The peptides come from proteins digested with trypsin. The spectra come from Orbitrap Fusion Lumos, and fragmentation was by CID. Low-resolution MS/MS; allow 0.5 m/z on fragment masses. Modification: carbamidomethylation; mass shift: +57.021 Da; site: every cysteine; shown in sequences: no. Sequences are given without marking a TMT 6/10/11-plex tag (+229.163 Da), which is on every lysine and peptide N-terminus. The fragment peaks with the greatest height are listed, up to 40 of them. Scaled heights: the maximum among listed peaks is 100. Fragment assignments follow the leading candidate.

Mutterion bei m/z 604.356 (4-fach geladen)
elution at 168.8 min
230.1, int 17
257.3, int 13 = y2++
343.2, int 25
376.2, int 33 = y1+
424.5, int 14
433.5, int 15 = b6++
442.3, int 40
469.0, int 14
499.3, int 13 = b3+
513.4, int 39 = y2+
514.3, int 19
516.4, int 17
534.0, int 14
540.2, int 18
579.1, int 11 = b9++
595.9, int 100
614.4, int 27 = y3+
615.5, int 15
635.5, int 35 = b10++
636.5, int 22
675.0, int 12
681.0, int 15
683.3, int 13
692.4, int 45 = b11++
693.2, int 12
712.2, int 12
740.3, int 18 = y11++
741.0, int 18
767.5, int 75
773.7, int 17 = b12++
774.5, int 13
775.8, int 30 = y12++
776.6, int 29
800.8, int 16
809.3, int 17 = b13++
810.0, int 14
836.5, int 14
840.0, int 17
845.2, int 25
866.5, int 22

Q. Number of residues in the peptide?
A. Number of residues: 18.

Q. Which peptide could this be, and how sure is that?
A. GIVHTQAGYLLYAALTHK - 99%

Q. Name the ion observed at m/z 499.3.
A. m/z 499.3, ion b3+, the first 3 residues (GIV), charge 1+.